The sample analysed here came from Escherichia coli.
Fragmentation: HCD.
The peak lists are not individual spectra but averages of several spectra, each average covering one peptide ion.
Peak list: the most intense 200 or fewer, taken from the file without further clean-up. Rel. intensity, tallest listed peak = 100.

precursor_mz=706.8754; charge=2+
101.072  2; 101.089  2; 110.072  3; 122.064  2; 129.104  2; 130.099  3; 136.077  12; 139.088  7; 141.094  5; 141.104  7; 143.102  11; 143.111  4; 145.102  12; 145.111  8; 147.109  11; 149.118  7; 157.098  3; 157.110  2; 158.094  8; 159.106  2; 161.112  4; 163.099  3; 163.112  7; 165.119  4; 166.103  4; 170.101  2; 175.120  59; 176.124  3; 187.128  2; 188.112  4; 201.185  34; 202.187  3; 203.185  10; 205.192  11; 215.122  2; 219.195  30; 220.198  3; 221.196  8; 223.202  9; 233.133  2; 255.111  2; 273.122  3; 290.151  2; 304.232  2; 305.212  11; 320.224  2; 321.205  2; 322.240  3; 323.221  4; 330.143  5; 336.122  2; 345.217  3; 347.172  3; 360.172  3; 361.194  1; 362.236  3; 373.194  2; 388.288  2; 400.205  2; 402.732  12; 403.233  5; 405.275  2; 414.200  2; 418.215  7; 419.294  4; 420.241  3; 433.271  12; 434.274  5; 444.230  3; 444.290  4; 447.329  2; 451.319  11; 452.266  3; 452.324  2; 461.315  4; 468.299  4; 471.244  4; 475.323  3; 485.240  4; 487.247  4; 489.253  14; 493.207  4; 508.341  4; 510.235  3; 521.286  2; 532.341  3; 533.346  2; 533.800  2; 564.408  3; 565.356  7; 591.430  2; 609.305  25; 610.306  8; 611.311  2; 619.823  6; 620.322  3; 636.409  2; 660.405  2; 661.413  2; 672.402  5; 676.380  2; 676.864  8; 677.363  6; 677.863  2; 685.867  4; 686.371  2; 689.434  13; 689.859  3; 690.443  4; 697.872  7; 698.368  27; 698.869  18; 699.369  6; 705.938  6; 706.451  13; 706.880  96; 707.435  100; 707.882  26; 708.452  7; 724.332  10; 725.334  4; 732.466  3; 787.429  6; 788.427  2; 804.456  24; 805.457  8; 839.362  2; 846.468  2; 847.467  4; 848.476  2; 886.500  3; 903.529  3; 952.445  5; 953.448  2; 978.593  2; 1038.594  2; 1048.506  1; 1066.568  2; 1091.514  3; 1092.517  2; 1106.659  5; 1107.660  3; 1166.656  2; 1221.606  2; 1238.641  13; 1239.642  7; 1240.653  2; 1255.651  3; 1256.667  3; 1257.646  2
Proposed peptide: [iTRAQ8plex]-RLDDVYGDR (high, 99%)
Formula: C53[13C]7H97N18[15N]O20 | Calculated monoisotopic mass: 1411.7362 Da | Share of listed intensity explained: 43% | Cleavages seen: 8 of 8 | Source protein: Glycine dehydrogenase (decarboxylating) (gcvP, P33195) | Organism: Escherichia coli | Order taken from the database: none
Matched peaks: 136.077 immonium Y, 157.110 y1-H2O, 158.094 y1-NH3, 175.120 y1, 176.124 y1 isotope, 273.122 y2-NH3, 290.151 y2, 305.212 tag ion, 330.143 y3-NH3, 336.122 int. YGD, 347.172 y3, 402.732 b4(2+), 403.233 b4(2+) isotope, 452.266 b5(2+), 461.315 b1, 493.207 y4-NH3, 510.235 y4, 533.800 b6(2+), 609.305 y5, 610.306 y5 isotope, 611.311 y5 2nd isotope, 619.823 b8(2+), 620.322 b8(2+) isotope, 672.402 b3-NH3, 689.434 b3, 690.443 b3 isotope, 697.872 precursor-H2O(2+), 698.368 precursor-NH3(2+), 698.869 precursor-NH3(2+) isotope, 699.369 precursor-NH3(2+) 2nd isotope, 706.880 precursor(2+), 724.332 y6, 725.334 y6 isotope, 787.429 b4-NH3, 788.427 b4-NH3 isotope, 804.456 b4, 805.457 b4 isotope, 839.362 y7, 886.500 b5-NH3, 903.529 b5, 952.445 y8, 953.448 y8 isotope, 1221.606 b8-NH3, 1238.641 b8, 1239.642 b8 isotope, 1240.653 b8 2nd isotope